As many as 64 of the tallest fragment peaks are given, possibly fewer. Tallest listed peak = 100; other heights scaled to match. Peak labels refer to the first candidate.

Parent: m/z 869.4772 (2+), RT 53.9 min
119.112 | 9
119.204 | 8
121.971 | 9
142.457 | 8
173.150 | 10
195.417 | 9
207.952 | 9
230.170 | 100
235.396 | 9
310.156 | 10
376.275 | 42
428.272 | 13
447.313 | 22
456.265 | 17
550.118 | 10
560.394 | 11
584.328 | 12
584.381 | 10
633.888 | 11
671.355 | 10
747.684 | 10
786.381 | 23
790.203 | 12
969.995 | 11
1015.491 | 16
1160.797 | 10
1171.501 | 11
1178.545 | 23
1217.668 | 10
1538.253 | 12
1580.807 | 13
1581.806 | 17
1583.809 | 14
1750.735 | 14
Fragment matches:
| m/z | ion |
|---|---|
| 376.28 | y1 +K(tmt) |
| 447.31 | y2 +A |
| 560.39 | y3 +L |
| 456.27 | b2 +(tmt)-PE |
| 584.33 | b4 +GA |
| 671.36 | b5 +S |
| 786.38 | b6 +D |
| 1015.49 | b9 +ASA |
| 1178.55 | b10 +Y |
| 428.27 | a2 |
| 230.17 | cleaved tag |
ID: (tmt)-PEGASDASAYLAK(tmt)
Match probability: 0.99
PTMs: a TMT 6/10/11-plex tag on the N-terminus and a TMT 6/10/11-plex tag on K13
Molecular formula: C71[13C]8H126N16[15N]2O25
Monoisotopic mass: 1736.9351 Da
Precursor mass error: +2.8 ppm
Cleavages seen: 8 of 12
Order taken from the database: P1-E2, G3-A4, A7-A9

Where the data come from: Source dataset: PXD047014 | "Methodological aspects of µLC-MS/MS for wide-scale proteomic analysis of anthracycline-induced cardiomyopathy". Sample organism: Oryctolagus cuniculus. LV myocardium lysed in SDC/urea, TCEP/MMTS, acetone precipitation, Lys-C/trypsin digestion, TMT 10-plex labelling and pooling, high-pH reversed-phase fractionation, microflow (HALO C18, 1 mm) or nanoflow LC on Q Exactive Plus, positive mode MS2. Experimental condition: strain: New Zealand White; material: left ventricular myocardium; tmt channels: daunorubicin-treated and saline control, 3 animals each. Proteins were digested with trypsin. The technique used to fragment the peptides was HCD.